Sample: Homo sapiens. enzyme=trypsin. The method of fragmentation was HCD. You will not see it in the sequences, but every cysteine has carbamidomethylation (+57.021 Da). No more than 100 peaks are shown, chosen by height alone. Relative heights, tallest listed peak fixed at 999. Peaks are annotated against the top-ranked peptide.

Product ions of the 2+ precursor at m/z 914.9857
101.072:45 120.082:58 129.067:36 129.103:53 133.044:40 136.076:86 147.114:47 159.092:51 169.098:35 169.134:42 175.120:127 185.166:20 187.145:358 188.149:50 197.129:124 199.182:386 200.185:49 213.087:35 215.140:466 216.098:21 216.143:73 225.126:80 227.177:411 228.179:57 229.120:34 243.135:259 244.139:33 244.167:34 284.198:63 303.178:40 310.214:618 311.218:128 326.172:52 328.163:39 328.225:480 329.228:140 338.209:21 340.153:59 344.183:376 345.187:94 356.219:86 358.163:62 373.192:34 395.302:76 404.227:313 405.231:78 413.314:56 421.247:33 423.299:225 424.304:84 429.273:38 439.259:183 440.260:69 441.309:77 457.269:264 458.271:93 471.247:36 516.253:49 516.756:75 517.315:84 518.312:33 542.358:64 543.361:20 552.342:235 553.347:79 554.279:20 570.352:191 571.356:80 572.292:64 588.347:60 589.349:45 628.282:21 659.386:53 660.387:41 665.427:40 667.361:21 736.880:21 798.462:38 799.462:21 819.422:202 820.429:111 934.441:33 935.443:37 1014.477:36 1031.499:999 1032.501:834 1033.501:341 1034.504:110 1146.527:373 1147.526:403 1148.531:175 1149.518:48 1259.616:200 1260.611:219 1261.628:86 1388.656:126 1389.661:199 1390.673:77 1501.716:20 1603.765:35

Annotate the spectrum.
175.120 [y1] | 303.178 [y2] | 404.227 [y3] | 517.315 [y4] | 588.347 [y5] | 659.386 [y6] | 819.422 [y7] | 934.441 [y8] | 1031.499 [y9] | 516.253 [y9++] | 1146.527 [y10] | 1259.616 [y11] | 1388.656 [y12] | 227.177 [b2] | 328.225 [b3] | 441.309 [b4] | 570.352 [b5] | 798.462 [b7] | 1014.477 [y9-NH3] | 310.214 [b3-H2O] | 423.299 [b4-H2O] | 552.342 [b5-H2O] | 665.427 [b6-H2O] | 199.182 [a2] | 413.314 [a4] | 542.358 [a5] | 187.145 [internal IT-CO] | 197.129 [internal IT-H2O] | 213.087 [internal N[Deamidated]P] | 215.140 [internal IT] | 225.126 [internal IE-H2O] | 229.120 [internal IN[Deamidated]] | 243.135 [internal IE] | 326.172 [internal IN[Deamidated]P] | 338.209 [internal IEI-H2O] | 340.153 [internal EIN[Deamidated]-H2O] | 344.183 [internal TIE] | 356.219 [internal IEI] | 358.163 [internal EIN[Deamidated]] | 457.269 [internal ITIE] | 471.247 [internal IEIN[Deamidated]] | 628.282 [internal PDCAAI] | 101.072 [Imm-Q] | 133.044 [Imm-C(cam)] | 188.149 [internal IT-CO M+1] | 200.185 [a2 M+1] | 216.143 [internal IT M+1] | 228.179 [b2 M+1] | 244.139 [internal IE M+1] | 311.218 [b3-H2O M+1] | 329.228 [b3 M+1] | 345.187 [internal TIE M+1] | 405.231 [y3 M+1] | 424.304 [b4-H2O M+1] | 458.271 [internal ITIE M+1] | 543.361 [a5 M+1] | 553.347 [b5-H2O M+1] | 571.356 [b5 M+1] | 589.349 [y5 M+1] | 660.387 [y6 M+1] | 799.462 [b7 M+1] | 820.429 [y7 M+1] | 935.443 [y8 M+1] | 1032.501 [y9 M+1] | 1033.501 [y9 M+2] | 1034.504 [y9 M+3] | 1147.526 [y10 M+1] | 1148.531 [y10 M+2] | 1260.611 [y11 M+1] | 1389.661 [y12 M+1] | 1390.673 [y12 M+2]

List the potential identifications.
LITIEIN[Deamidated]PDCAAITQR [99%]